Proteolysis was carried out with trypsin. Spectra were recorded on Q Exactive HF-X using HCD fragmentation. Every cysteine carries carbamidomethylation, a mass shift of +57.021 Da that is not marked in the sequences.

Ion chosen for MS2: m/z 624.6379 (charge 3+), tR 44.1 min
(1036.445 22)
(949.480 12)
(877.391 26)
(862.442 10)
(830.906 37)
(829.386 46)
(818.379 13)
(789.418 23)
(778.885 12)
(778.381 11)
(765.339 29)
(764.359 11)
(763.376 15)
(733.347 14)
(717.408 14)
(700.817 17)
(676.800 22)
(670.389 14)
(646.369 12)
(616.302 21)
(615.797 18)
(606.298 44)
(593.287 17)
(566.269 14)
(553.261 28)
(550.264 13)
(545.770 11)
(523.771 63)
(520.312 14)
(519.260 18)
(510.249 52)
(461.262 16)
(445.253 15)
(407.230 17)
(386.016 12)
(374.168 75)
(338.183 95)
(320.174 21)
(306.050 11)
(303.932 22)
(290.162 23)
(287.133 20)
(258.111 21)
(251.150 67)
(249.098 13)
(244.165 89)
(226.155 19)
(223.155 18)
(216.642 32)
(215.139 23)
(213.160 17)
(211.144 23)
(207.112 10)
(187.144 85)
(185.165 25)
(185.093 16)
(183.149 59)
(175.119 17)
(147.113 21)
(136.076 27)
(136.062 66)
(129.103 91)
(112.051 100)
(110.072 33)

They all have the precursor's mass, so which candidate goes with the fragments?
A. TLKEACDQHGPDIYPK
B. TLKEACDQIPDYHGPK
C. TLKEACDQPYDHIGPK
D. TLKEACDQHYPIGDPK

The peptide is TLKEACDQHGPDIYPK (A).

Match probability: 99%
Explained peaks: 110.07: imm H | 129.10: y1-H2O | 136.08: imm Y | 147.11: y1 | 187.14: a2 | 215.14: b2 | 226.16: y2-H2O | 244.17: y2 | 407.23: y3 | 519.26: y9-NH3²⁺ | 520.31: y4 | 553.26: y14³⁺ | 676.80: b12²⁺ | 700.82: y12²⁺ | 733.35: b13²⁺ | 765.34: y13²⁺ | 789.42: y7 | 818.38: b7 | 829.39: y14²⁺